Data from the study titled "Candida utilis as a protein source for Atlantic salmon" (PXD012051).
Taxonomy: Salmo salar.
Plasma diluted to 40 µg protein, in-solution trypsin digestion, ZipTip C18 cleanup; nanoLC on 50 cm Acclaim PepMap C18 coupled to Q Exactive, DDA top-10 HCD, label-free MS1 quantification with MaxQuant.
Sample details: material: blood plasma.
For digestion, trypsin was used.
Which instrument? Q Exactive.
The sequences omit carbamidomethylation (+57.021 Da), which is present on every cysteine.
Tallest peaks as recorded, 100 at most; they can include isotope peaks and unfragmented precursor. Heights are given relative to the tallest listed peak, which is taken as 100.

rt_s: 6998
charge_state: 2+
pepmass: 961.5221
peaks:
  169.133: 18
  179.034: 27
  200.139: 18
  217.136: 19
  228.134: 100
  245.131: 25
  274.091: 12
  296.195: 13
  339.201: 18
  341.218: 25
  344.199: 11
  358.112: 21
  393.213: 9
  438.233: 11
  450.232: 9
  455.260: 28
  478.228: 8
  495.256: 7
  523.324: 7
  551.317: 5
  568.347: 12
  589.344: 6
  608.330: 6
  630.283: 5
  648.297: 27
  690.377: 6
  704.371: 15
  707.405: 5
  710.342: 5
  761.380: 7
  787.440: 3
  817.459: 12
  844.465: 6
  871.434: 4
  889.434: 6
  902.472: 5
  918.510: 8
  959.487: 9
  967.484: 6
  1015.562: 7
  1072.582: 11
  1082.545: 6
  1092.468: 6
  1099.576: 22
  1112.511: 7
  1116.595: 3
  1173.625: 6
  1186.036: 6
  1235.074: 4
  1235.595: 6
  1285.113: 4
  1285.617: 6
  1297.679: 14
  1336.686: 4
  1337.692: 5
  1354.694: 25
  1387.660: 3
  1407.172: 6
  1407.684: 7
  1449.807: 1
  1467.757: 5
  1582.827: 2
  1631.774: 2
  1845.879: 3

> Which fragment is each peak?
[(648.30, "y_5"), (761.38, "y_6"), (889.43, "y_7"), (1099.58, "y_9"), (1297.68, "y_11"), (1354.69, "y_12"), (228.13, "b_2"), (341.22, "b_3"), (455.26, "b_4"), (568.35, "b_5"), (630.28, "y_5-H2O"), (871.43, "y_7-H2O"), (1082.55, "y_9-NH3"), (1336.69, "y_12-H2O"), (438.23, "b_4-NH3"), (551.32, "b_5-NH3"), (200.14, "a_2"), (339.20, "internal-PIQ"), (589.34, "internal-PIQIH"), (704.37, "internal-PIQIHD"), (1337.69, "y_12-H2O isotope")]

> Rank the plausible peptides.
INLNLGPTPIQIHDLTY
P(correct): 99%

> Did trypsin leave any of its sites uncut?
The peptide contains none.